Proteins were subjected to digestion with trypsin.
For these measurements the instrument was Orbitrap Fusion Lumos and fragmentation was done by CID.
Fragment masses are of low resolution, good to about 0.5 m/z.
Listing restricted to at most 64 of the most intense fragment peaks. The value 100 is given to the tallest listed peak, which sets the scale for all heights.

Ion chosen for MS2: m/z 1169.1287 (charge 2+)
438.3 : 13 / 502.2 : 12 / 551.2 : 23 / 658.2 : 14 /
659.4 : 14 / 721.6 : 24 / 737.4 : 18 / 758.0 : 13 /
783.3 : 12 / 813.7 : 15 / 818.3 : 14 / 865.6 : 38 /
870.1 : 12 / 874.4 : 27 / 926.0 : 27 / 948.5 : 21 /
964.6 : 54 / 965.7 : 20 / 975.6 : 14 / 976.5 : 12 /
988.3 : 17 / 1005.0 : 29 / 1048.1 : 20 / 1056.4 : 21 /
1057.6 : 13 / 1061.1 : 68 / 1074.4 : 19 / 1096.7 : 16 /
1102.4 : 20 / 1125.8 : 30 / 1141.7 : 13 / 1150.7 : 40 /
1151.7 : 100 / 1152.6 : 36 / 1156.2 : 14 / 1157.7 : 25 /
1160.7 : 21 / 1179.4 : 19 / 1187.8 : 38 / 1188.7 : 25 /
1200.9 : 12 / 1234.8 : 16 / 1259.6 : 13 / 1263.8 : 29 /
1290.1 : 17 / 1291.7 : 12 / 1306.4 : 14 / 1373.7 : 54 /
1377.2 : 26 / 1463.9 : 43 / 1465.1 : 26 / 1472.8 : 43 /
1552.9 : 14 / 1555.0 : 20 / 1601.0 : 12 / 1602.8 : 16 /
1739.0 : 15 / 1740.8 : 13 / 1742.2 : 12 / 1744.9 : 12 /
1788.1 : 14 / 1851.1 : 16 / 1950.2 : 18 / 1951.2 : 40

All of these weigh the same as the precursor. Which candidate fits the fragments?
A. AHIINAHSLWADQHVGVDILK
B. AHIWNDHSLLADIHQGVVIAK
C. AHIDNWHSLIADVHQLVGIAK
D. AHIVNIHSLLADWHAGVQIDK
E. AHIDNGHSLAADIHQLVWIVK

Choice C, AHIDNWHSLIADVHQLVGIAK.

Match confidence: 99%
Peak annotations: y9 (964.6); b12 (1373.7); y14 (1463.9); b13 (1472.8); y11 (1150.7); y8 (865.6); b10 (1187.8); y12 (1263.8); b7 (874.4); y14 isotope (1465.1); b10 isotope (1188.7); b5 (551.2); y9 isotope (965.7); b6 (737.4); b17 (1950.2); b16 (1851.1); b17^2+ (975.6); y15 (1601.0)